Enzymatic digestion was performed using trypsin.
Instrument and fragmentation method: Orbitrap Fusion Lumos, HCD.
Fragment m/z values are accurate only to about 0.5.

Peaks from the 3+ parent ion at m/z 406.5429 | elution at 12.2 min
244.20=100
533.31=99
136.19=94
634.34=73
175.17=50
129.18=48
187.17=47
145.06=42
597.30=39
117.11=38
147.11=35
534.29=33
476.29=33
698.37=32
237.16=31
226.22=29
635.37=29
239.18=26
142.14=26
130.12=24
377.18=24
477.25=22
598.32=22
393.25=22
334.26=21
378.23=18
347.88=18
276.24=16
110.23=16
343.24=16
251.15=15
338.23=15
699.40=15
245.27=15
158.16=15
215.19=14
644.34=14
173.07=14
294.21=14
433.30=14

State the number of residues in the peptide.
It contains 11 residues.

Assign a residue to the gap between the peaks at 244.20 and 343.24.
A gap of 99.04 fits valine (V), residue mass 99.07.

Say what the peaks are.
244.20 y2, 136.19 imm Y, 129.18 y1-H2O, 145.06 b2, 117.11 a2, 147.11 y1, 226.22 y2-H2O or y6-H2O+++, 347.88 y6++, 110.23 imm H, 343.24 y3

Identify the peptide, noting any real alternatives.
SGDTYLHTVPK
Confidence in the match: 99%
Other candidates: none in contention

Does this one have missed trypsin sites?
None present.

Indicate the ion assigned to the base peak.
The identity of the m/z 244.20 peak is y2: the last 2 residues (PK), charge 1+.